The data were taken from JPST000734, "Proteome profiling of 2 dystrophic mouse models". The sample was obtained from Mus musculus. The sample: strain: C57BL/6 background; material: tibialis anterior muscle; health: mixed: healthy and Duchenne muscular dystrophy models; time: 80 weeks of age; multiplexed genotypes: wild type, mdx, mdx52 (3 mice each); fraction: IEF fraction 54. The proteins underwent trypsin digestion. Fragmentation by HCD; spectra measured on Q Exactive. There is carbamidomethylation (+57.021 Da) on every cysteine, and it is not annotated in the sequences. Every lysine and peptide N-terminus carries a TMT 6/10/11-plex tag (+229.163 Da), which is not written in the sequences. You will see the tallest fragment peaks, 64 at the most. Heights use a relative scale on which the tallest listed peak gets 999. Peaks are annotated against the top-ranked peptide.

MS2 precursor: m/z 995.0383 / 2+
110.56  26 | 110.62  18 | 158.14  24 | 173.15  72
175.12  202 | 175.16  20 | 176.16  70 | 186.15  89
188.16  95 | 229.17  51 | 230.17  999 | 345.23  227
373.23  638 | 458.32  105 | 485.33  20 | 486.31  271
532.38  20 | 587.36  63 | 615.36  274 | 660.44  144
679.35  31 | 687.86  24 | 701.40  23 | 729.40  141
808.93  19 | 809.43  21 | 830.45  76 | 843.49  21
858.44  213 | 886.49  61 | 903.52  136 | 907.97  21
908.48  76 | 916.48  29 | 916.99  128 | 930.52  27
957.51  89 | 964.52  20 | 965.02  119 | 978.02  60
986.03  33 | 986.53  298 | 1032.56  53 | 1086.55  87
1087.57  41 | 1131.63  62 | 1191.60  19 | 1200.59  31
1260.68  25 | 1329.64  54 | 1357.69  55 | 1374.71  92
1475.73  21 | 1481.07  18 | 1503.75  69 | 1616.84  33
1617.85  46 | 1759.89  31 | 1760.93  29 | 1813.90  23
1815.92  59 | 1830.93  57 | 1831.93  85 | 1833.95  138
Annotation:
- y1, 175.12
- y2, 532.38
- y3, 660.44
- y5, 903.52
- y6, 1032.56
- y7, 1131.63
- y8, 1260.68
- y9, 1374.71
- y9^2, 687.86
- y10, 1503.75
- y11, 1616.84
- y11^2, 808.93
- b1, 373.23
- b2, 486.31
- b3, 615.36
- b4, 729.40
- b5, 858.44
- b6, 957.51
- b7, 1086.55
- b8, 1200.59
- b9, 1329.64
- b11^2, 907.97
- y5-NH3, 886.49
- y9-NH3, 1357.69
- y9-NH3^2, 679.35
- a1, 345.23
- a2, 458.32
- a3, 587.36
- a4, 701.40
- a5, 830.45
- parent-H2O^2, 986.03
- parent-NH3^2, 986.53
- whole tag, 230.17
- y11 M+1, 1617.85
Peptide: E[+14.0157]LENEVENEQKR [90%]
Mods: methylation on E1 | Calculated mass: 1988.0580 Da | Mass error: +2.0 ppm | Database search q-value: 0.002 | Neutral mass: 1988.062 Da